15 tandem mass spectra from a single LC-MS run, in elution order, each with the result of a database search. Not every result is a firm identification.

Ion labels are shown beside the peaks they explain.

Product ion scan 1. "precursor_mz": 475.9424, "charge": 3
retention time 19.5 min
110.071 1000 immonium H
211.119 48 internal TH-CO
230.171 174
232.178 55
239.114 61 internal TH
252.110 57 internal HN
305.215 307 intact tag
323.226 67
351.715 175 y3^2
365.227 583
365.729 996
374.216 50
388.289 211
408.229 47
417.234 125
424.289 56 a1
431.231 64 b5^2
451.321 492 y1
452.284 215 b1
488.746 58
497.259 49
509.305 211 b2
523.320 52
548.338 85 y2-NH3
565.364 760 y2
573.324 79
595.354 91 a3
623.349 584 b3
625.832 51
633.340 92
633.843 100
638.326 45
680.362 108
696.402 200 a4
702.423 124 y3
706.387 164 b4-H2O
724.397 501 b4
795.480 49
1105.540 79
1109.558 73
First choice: [TMTpro]-FGNTHNK[TMTpro] (very high)

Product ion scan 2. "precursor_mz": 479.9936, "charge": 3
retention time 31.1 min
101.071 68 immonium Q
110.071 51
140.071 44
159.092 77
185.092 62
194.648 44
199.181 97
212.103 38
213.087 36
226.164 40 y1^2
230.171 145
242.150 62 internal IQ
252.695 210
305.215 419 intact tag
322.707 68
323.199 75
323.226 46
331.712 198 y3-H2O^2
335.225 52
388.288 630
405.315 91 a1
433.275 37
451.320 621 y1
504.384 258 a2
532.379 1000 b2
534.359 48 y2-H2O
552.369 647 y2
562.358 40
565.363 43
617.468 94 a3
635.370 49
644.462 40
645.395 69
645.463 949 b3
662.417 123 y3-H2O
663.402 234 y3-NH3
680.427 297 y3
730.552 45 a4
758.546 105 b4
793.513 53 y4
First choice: K[TMTpro]VLIQTK[TMTpro] (moderate)

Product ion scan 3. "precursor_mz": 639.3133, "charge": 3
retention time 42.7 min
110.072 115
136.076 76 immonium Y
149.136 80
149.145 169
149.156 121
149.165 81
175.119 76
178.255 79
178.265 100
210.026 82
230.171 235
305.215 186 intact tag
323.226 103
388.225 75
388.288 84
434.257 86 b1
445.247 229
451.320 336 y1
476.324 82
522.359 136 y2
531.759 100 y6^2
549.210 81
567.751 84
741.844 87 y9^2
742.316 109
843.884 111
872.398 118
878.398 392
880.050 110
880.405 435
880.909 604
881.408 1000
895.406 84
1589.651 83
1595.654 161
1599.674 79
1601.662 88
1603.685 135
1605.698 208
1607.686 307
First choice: [TMTpro]-EQYEEEMEAK[TMTpro] + a sodium ion in place of a proton (+21.982 Da) (site open) (low)

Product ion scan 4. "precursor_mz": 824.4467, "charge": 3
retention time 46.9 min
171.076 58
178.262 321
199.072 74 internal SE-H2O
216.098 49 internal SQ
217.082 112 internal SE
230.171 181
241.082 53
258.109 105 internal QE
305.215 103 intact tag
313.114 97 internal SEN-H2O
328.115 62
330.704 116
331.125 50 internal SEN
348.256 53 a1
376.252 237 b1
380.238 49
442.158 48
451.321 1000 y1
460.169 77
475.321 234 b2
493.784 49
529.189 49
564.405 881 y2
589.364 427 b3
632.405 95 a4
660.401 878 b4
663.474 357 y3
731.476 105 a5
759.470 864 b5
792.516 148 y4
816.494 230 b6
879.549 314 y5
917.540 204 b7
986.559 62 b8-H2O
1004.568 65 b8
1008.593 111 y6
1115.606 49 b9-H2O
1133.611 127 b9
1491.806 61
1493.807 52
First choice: [TMTpro]-AVNAVGTSENSQESEVIK[TMTpro] at M+1 (low); else [TMTpro]-AVNAVGTSEN[Deamidated]SQESEVIK[TMTpro] (very low); else [TMTpro]-AVNAVGTSENSQ[Deamidated]ESEVIK[TMTpro] (very low)

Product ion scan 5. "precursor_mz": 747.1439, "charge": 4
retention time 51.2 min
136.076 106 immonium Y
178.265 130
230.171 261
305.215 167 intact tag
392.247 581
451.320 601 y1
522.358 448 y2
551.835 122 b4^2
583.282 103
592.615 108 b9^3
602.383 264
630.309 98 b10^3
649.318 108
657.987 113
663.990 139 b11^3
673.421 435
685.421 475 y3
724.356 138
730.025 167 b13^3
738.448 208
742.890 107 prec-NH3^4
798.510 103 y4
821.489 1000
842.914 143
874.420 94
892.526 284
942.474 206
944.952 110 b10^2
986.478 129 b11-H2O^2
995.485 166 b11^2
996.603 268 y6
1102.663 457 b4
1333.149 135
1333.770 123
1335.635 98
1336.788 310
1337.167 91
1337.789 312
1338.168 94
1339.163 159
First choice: [TMTpro]-K[TMTpro]HNNC[Carbamidomethyl]MAEC[Carbamidomethyl]LTPTIYAK[TMTpro] with a sodium ion in place of a proton (+21.982 Da); the site is not settled (high)

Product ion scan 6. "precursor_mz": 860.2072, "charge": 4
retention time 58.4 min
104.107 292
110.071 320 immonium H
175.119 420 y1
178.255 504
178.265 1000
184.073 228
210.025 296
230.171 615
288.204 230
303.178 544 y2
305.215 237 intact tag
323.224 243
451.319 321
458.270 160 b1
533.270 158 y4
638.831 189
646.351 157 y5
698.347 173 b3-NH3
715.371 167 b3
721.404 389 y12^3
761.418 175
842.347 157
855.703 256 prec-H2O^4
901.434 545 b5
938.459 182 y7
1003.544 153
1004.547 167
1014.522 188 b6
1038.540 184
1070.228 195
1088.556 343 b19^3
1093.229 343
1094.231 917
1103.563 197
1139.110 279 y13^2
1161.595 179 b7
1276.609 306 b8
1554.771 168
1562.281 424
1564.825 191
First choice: [TMTpro]-H[Oxidation]QEGEIFDTEK[TMTpro]EK[TMTpro]YEITEQR (high)

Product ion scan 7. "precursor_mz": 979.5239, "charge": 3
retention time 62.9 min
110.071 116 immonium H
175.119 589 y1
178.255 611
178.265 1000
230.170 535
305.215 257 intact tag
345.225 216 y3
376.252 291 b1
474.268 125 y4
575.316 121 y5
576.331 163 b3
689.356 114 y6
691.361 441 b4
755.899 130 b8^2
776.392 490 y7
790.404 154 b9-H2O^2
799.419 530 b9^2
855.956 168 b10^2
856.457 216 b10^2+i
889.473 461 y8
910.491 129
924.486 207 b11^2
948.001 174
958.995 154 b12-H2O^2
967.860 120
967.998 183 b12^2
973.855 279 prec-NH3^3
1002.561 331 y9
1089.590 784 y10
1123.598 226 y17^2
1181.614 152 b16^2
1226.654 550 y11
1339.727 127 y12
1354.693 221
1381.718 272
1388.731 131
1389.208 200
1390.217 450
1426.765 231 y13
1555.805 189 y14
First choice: [TMTpro]-AAEDK[TMTpro]EEESLHSIISNTEAVR (very high)

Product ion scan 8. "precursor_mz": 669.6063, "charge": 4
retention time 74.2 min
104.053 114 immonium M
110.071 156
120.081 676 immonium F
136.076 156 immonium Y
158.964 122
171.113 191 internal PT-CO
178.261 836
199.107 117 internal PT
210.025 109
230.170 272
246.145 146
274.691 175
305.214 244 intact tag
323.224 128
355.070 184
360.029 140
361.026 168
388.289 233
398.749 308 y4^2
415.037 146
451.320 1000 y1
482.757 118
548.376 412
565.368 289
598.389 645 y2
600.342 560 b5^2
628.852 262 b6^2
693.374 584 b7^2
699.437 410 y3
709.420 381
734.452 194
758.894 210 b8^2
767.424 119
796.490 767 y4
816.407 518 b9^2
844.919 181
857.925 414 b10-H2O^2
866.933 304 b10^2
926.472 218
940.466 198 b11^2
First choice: [TMTpro]-Q[Ammonia-loss]MYGK[TMTpro]GEMDTFPTFK[TMTpro] (moderate)

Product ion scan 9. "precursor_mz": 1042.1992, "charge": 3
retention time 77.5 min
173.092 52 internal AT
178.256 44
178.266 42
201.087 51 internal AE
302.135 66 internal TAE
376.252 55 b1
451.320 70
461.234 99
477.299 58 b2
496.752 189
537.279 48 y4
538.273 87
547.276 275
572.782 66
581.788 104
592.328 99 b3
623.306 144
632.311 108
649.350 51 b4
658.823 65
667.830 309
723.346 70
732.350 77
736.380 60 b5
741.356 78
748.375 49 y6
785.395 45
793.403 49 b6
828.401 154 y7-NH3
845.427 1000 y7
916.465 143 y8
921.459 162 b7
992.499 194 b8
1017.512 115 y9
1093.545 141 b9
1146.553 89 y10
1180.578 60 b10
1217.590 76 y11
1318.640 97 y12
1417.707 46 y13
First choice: [TMTpro]-ATN[Deamidated]GSGQATSTAELLVTAETAPPNFSQR (very high)

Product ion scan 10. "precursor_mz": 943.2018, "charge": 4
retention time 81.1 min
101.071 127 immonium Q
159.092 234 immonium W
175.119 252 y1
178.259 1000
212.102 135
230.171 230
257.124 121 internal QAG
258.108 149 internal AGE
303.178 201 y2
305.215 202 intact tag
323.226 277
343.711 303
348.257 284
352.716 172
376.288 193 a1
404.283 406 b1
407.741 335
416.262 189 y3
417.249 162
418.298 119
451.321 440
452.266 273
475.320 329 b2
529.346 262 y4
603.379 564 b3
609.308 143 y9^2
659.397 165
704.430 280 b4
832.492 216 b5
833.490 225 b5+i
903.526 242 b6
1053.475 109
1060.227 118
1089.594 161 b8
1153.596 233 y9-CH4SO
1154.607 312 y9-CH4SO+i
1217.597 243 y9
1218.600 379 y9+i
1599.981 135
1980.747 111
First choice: [TMTpro]-VAQTQAGEAAGGWTGQESLSDSDPEM[Oxidation]WELLQR at M+2 (moderate); else [TMTpro]-VAQTQAGEAAGGWTGQESLSDSDPEMW[Oxidation]ELLQR at M+2 (very low)
Positional isomers that this scan does not fully resolve.

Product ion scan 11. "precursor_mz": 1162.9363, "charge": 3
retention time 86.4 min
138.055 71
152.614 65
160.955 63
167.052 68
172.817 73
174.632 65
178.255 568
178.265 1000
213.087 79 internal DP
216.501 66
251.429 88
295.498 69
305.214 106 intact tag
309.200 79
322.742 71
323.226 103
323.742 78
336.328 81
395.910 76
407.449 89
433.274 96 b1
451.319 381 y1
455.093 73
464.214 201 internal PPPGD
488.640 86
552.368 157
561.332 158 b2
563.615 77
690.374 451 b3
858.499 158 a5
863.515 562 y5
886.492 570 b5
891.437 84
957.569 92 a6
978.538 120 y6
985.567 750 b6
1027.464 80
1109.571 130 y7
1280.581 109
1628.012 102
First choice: [TMTpro]-QQEPVVPTC[Carbamidomethyl]PPPGDLSAADLMDPSLDK[TMTpro] at M+1 (high)

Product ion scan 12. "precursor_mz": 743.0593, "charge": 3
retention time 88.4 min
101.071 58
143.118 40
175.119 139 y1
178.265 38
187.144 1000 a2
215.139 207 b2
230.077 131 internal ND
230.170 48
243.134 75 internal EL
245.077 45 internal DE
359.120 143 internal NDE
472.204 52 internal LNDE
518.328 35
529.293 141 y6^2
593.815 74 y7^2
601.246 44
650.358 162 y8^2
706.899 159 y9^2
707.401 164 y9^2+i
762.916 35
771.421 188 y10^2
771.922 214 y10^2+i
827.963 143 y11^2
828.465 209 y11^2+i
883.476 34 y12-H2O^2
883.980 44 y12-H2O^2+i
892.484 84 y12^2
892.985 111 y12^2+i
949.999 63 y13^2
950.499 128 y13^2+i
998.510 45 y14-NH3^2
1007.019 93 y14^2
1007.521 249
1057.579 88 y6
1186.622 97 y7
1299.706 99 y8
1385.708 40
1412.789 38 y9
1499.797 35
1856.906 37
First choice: TLNDELEIIEGMK[TMTpro]FDR (very high)

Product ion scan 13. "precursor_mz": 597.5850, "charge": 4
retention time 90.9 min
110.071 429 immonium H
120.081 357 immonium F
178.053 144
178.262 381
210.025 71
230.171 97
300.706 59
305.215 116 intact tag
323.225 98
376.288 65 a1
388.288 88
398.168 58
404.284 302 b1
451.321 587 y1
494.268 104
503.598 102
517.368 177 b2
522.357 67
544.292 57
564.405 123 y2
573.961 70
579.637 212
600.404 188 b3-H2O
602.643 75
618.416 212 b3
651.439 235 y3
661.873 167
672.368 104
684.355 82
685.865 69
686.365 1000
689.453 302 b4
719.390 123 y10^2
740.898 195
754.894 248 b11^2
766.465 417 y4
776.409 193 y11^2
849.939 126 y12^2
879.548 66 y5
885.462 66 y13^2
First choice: [TMTpro]-VITAFNDGLNHLDSLK[TMTpro] with a sodium ion in place of a proton (+21.982 Da) (unlocalised) (high)

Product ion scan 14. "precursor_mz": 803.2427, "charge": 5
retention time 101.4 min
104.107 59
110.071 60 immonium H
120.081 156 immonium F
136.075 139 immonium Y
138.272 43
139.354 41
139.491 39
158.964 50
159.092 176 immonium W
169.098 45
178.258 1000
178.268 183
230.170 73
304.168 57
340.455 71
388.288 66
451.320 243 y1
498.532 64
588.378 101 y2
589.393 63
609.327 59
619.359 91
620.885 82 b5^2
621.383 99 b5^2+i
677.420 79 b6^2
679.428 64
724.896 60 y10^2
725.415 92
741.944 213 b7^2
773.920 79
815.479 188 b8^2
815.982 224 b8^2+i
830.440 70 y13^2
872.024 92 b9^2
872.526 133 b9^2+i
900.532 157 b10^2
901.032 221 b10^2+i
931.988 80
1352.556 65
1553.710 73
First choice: [TMTpro]-QVFK[TMTpro]ELEFLGWYTTGGPPDPSDIHVHK[TMTpro] at M+2 (high)

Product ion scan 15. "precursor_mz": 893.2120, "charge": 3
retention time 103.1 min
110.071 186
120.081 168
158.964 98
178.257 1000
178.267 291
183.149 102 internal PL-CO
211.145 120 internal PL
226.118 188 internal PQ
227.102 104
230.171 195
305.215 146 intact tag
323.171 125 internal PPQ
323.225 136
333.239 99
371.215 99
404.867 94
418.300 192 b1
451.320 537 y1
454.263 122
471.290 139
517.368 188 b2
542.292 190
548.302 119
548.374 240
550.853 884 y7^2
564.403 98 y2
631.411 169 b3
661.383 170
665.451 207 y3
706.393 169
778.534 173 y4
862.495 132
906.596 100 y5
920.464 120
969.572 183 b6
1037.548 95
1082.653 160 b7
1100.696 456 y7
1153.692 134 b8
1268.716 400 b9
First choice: [TMTpro]-LVNQE[Dehydrated]VLADPLVPPQLTIK[TMTpro] (high)

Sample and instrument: The sample was taken from Mus musculus. Recorded for this sample: material: heart. The peptides come from proteins digested with trypsin. Mass spectrometer: Orbitrap Fusion Lumos. Fragmentation method: HCD.